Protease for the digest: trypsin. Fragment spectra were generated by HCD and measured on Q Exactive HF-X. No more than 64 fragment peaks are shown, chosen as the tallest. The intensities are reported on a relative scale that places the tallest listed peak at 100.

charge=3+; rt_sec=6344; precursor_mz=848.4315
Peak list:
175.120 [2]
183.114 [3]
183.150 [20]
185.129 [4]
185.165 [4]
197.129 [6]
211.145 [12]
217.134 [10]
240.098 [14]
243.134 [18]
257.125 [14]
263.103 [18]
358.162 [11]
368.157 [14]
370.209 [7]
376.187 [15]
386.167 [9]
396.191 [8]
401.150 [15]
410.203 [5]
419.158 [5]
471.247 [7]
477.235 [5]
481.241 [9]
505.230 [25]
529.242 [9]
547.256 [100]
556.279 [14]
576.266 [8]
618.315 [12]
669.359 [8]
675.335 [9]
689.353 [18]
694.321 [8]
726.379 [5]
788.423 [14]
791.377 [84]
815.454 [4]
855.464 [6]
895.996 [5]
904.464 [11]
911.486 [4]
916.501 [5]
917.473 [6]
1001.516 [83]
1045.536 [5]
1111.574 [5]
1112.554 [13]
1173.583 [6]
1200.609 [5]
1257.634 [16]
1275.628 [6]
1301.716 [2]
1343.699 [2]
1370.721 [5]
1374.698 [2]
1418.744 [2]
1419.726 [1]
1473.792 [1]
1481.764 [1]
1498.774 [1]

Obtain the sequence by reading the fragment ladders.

Precursor neutral mass is 2542.273 Da (m/z 848.4315, charge state 3+).

From a start of water plus a proton (19.018), the y ions read from the C-terminal end:
y ion 547.256: +528.238 = a stretch that the mass alone does not identify
y ion 694.321: +147.065 = F
y ion 791.377: +97.056 = P
y ion 904.464: +113.087 = L/I
y ion 1001.516: +97.052 = P
y ion 1200.609: +199.093 = possibly A + Q (order not shown)
y ion 1257.634: +57.025 = G
y ion 1370.721: +113.087 = L/I
y ion 1498.774: +128.053 = Q
From the last y ion to the intact peptide (MH+): 1044.51 = a stretch that the mass alone does not identify

b ions in order from the N-terminus, measured from a proton (1.007):
b2 263.103: +262.096 = possibly D + F, or M + M (order not shown)
b3 376.187: +113.084 = L/I
b4 505.230: +129.043 = E
b5 618.315: +113.085 = L/I
b6 689.353: +71.038 = A
b7 788.423: +99.070 = V
b8 917.473: +129.050 = E
b10 1173.583: +256.110 = perhaps Q + Q
b12 1343.699: +170.116 = possibly A + V, or G + L/I (order not shown)

Across the two ladders, b 917.473 to the complement of y 1498.774: 128.04 = Q

So far the sequence reads (262.096 Da)LELAVEQQLG(199.093 Da)PLPF(528.238 Da), with masses in place of the unread parts. Each L may be isoleucine.

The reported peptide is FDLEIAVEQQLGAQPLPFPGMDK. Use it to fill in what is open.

262.096 = FD (calculated 262.095)
199.093 = AQ (calculated 199.096)
528.238 = PGMDK (calculated 528.237)
Calculated mass 2542.278 Da; observed 2542.273 Da.

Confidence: secure, 99%
Fragment annotation:
547.256,y5+
694.321,y6+
791.377,y7+
396.191,y7++
904.464,y8+
1001.516,y9+
1200.609,y11+
1257.634,y12+
1370.721,y13+
1498.774,y14+
263.103,b2+
376.187,b3+
505.230,b4+
618.315,b5+
689.353,b6+
788.423,b7+
917.473,b8+
1173.583,b10+
1343.699,b12+
529.242,y5-H2O+
1111.574,y10-H2O+
1112.554,y10-NH3+
556.279,y10-H2O++
1481.764,y14-NH3+
477.235,a4+
183.150,internal PL-CO
185.129,internal IA
211.145,internal PL
243.134,internal LE
257.125,internal QQ
358.162,internal DLE
368.157,internal EQQ-H2O
370.209,internal QQL
386.167,internal EQQ
401.150,internal PGMD
471.247,internal DLEI